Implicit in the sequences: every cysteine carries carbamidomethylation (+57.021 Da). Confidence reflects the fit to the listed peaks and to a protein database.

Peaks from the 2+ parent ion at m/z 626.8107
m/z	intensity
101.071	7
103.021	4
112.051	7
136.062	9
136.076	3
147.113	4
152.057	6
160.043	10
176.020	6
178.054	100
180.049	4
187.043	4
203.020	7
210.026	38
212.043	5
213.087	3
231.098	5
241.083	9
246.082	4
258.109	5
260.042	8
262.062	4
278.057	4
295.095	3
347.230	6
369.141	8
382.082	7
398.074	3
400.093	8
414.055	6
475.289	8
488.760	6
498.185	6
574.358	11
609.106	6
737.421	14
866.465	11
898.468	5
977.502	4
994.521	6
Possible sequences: {"EEQEYVQTVK": "confident, 99%"}
Theoretical neutral mass: 1251.5983 Da
Mass error: +6.8 ppm
Cleavages seen: 7 of 9
Source protein: Annexin A1 (ANXA1, P04083)
Position in protein: 17-26
Taxon: Homo sapiens
Termini: one end was not made by the enzyme
Order taken from the database: T8-V9
Matched peaks: 101.071 [imm. Q], 136.076 [imm. Y], 147.113 [y_1+], 231.098 [a_2+], 241.083 [b_2-H2O+], 347.230 [y_3+], 369.141 [b_3-H2O+], 475.289 [y_4+], 488.760 [y_8-H2O++], 498.185 [b_4-H2O+], 574.358 [y_5+], 737.421 [y_6+], 866.465 [y_7+], 977.502 [y_8-NH3+], 994.521 [y_8+]

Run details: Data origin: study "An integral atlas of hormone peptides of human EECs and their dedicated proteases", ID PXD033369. The sample was sourced from Homo sapiens. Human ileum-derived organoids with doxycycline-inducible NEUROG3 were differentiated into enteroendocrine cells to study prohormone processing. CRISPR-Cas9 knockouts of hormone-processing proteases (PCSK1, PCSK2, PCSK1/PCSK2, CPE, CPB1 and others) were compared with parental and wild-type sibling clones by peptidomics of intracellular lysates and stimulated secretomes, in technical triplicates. Experimental condition: genotype: PCSK2 knockout. Digestion protease: trypsin. MS/MS acquired on Orbitrap Exploris 480.